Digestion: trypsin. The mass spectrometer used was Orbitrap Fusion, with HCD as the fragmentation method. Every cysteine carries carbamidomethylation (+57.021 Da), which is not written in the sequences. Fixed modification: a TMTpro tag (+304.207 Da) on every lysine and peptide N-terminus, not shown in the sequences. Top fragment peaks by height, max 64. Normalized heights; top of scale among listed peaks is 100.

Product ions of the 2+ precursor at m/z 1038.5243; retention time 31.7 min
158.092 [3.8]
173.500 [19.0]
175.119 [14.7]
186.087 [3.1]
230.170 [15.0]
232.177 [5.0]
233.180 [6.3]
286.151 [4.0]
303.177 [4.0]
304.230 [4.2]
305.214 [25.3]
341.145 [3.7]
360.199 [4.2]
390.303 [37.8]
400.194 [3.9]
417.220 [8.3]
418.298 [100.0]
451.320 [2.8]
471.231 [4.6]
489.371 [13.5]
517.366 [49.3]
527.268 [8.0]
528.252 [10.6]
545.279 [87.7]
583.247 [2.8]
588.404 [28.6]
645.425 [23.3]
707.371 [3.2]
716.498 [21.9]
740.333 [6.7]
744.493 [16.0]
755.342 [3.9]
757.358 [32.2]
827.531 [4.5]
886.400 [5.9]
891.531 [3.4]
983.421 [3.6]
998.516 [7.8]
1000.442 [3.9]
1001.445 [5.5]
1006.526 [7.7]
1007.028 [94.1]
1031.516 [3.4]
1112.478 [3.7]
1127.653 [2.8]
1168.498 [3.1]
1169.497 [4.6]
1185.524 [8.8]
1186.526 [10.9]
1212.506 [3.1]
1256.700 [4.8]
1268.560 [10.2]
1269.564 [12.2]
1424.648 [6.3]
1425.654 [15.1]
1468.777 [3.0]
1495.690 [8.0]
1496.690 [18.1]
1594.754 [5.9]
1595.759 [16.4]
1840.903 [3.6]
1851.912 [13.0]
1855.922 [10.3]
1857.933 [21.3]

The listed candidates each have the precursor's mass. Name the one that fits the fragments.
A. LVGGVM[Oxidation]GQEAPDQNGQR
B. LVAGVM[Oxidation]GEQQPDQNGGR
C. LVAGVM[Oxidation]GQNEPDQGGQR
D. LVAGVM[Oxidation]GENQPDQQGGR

Candidate C: LVAGVM[Oxidation]GQNEPDQGGQR. Matched b and y ions: 5 for A, 8 for B, 15 for C and 11 for D.

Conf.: near certain
Marked peaks: y1 +R 175.119, y2 +Q 303.177, y3 +G 360.199, y4 +G 417.220, y5 +Q 545.279, y7 +PD 757.358, y8 +E 886.400, y9 +N 1000.442, y11 +GQ 1185.524, b1 +L 418.298, b2 +V 517.366, b3 +A 588.404, b4 +G 645.425, b5 +V 744.493, b6 +M[Oxidation] 891.531, y1-NH3 158.092, y2-NH3 286.151, y4-NH3 400.194, y5-NH3 528.252, y7-NH3 740.333, y9-NH3 983.421, y11-NH3 1168.498, y12-CH4SO 1268.560, y14-CH4SO 1424.648, y15-CH4SO 1495.690, y16-CH4SO 1594.754, b6-CH4SO 827.531, a1 390.303, a2 489.371, a5 716.498, prec-CH4SO^2+ 1006.526, internal-GQ 186.087, internal-NEP 341.145, internal-PDQGGQ 583.247, intact tag 305.214, y11 13C 1186.526, y12-CH4SO 13C 1269.564